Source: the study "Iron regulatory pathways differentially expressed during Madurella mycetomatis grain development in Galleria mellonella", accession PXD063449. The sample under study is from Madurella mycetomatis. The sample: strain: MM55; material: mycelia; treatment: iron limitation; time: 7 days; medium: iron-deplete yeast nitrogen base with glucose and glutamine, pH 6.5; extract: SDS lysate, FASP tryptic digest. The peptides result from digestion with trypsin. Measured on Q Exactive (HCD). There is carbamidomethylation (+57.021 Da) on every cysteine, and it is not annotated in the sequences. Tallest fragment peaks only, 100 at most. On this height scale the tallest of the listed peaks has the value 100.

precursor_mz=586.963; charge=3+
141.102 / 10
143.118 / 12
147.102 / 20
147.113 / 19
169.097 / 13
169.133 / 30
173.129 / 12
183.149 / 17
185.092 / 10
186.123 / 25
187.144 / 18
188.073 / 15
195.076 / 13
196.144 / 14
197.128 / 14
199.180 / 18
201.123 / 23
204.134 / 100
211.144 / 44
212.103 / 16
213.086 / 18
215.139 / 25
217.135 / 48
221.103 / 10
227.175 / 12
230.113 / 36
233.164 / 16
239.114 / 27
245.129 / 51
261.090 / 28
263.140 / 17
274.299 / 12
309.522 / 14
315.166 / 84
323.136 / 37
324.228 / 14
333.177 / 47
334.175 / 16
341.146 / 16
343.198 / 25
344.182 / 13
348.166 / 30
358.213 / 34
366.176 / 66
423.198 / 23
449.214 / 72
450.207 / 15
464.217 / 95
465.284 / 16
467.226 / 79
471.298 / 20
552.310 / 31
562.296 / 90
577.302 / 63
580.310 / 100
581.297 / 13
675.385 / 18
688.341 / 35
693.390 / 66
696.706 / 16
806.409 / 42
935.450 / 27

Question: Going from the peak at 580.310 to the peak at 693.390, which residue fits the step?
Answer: The observed gap, 113.080, agrees with the residue mass of leucine or isoleucine (L/I), 113.084.

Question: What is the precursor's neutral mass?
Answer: It is 1757.867 Da, since (m/z − 1.00728) × 3 gives that value.

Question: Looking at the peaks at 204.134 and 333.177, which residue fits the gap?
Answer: The gap amounts to 129.043; the matching residue is glutamate (E) at residue mass 129.043.

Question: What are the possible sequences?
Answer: DLHTLLMETQLMEGK (99%)

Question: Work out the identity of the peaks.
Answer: y(1) 147.113, y(2) 204.134, y(3) 333.177, y(4) 464.217, y(5) 577.302, y(7) 806.409, y(8) 935.450, b(3) 366.176, b(4) 467.226, b(5) 580.310, b(6) 693.390, y(2)-H2O 186.123, y(3)-H2O 315.166, y(6)-NH3 688.341, y(6)-H2O^2 344.182, b(3)-H2O 348.166, b(4)-H2O 449.214, b(5)-H2O 562.296, b(6)-H2O 675.385, a(2) 201.123, a(5) 552.310, int. TL-CO 187.144, int. TL-H2O 197.128, int. LL-CO 199.180, int. TQ-H2O 212.103, int. TL 215.139, int. LM-CO 217.135, int. HT-H2O 221.103, int. LL 227.175, int. TQ 230.113, int. HT 239.114, int. LM 245.129, int. ME 261.090, int. TQL 343.198, int. LLM 358.213, int. LHTL 465.284

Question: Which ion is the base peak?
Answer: What appears at m/z 580.310 is b(5), namely the first 5 residues (DLHTL), charge 1+.

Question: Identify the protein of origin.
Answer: Multifunctional methyltransferase subunit trm112 (MMYC01_205750, A0A175W1B2), residues 95 to 109.

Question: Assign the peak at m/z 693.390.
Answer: The peak at m/z 693.390 is assigned to b(6), which represents the first 6 residues (DLHTLL), charge 1+.

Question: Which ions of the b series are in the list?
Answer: b3, b4, b5 and b6.